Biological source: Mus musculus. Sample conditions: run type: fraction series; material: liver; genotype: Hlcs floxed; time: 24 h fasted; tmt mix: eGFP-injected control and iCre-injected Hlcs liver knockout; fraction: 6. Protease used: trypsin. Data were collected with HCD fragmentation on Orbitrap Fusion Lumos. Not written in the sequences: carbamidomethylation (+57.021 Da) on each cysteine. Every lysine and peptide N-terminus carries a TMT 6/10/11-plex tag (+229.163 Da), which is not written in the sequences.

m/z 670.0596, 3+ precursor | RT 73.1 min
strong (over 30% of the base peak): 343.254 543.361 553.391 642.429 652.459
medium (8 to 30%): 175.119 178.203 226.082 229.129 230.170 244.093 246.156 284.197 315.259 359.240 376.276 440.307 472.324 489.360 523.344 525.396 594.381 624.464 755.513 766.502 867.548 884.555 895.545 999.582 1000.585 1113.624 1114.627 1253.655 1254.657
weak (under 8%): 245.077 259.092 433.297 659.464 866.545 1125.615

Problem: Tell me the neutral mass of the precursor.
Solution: 2007.157 Da, found by subtracting 1.00728 from the m/z and multiplying the difference by 3.

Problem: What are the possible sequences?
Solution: LPIVNENDELVAIIAR
Probability correct: 0.99

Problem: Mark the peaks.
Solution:
| m/z | ion |
|---|---|
| 553.39 | b3 |
| 343.25 | b1 |
| 543.36 | y5 |
| 652.46 | b4 |
| 642.43 | y6 |
| 755.51 | y7 |
| 230.17 | cleaved tag |
| 766.50 | b5 |
| 175.12 | y1 |
| 525.40 | a3 |
| 884.56 | y8 |
| 472.32 | y4 |
| 1000.59 | y9 isotope |
| 999.58 | y9 |
| 440.31 | b2 |
| 359.24 | y3 |
| 315.26 | a1 |
| 1114.63 | y10 isotope |
| 1254.66 | b9 isotope |
| 1113.62 | y10 |
| 895.55 | b6 |
| 624.46 | a4 |
| 284.20 | int(LVA) |
| 226.08 | int(NE-H2O) |
| 1253.66 | b9 |
| 244.09 | int(NE) |
| 867.55 | a6 |
| 246.16 | y2 |
| 229.13 | y2-NH3 |
| 866.55 | y8-H2O |
| 245.08 | int(DE) |

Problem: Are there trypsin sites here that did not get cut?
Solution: Missed sites: 0.

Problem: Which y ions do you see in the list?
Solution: y1, y2, y3, y4, y5, y6, y7, y8, y9 and y10.

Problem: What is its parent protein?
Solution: Inosine-5'-monophosphate dehydrogenase 2 (Impdh2, P24547), residues 209 to 224.

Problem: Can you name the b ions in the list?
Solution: b1, b2, b3, b4, b5, b6 and b9.